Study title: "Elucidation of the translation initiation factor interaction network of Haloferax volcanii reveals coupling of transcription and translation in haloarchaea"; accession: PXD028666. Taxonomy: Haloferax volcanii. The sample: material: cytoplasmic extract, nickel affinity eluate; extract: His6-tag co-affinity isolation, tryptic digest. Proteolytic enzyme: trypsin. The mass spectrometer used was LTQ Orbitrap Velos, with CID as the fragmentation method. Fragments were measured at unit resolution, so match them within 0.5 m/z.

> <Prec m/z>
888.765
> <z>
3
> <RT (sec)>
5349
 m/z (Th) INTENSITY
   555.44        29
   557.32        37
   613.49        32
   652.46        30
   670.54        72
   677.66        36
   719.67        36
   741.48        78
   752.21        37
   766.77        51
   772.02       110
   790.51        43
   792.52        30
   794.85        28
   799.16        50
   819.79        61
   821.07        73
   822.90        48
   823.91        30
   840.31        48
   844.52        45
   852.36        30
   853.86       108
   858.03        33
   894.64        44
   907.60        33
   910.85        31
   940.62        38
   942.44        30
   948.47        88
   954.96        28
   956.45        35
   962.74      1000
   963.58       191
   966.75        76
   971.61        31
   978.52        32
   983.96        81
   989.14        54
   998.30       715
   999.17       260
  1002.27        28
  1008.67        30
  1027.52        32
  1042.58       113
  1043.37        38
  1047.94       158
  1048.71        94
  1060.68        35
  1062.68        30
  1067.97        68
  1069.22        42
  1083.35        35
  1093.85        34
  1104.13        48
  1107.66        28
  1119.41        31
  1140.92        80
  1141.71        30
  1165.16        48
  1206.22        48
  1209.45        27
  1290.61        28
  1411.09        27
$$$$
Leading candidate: ALAEDAVAPADVPGYDRAAMDGYAVR [0.80] or none of these [0.20]
Peak assignments:
962.74,y18++
998.30,y19++
1047.94,y20++
983.96,b20-H2O++
1140.92,y22++
741.48,b8
821.07,y15++